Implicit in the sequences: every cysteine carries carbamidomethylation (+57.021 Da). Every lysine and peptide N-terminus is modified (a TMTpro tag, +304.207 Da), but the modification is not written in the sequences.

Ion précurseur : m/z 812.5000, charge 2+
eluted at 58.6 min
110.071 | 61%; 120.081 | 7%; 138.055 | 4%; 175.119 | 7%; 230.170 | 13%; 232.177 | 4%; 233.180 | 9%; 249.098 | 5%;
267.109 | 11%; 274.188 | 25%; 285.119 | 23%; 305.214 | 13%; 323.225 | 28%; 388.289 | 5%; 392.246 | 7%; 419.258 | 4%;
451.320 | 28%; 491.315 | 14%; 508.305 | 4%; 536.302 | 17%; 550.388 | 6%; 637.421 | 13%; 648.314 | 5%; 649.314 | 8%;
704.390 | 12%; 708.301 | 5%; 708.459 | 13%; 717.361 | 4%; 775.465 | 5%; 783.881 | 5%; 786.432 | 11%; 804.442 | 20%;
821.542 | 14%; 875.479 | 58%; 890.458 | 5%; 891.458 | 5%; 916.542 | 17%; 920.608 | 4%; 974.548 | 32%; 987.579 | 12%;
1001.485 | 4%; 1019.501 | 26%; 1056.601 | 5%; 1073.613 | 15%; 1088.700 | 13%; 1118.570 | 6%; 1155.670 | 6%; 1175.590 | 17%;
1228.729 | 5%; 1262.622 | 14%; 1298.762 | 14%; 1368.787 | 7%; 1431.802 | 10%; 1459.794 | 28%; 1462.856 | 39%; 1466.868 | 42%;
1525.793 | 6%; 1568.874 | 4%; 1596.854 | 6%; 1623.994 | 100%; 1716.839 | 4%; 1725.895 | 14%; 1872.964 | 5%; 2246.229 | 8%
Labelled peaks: 451.320 [y(1) +K], 550.388 [y(2) +V], 637.421 [y(3) +S], 708.459 [y(4) +A], 821.542 [y(5) +L], 920.608 [y(6) +V], 1088.700 [y(8) +PA], 392.246 [b(1) +S], 536.302 [b(3) +GS], 704.390 [b(5) +PA], 916.542 [b(7) +VL], 987.579 [b(8) +A], 1056.601 [b(9)-H2O], 1155.670 [b(10)-H2O], 508.305 [a(3)], 1623.994 [precursor], 305.214 [tag ion]
Proposed sequence: SGSPAVLASVK
Confidence: 99%
Modified residues: only the fixed ones
Molecular formula: C60[13C]14H128N14[15N]4O21
Monoisotopic mass: 1622.9853 Da
Bond coverage: 8 of 10

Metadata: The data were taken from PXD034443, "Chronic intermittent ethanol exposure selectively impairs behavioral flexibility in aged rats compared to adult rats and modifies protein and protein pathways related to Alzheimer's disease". This sample is of Rattus norvegicus origin. Conditions of this sample: material: hippocampus; time: aged (70 weeks old at start); tmt mix: ethanol gavage and water gavage rats; fraction: 11. Digestion enzyme: trypsin. Spectra were acquired on Q Exactive HF.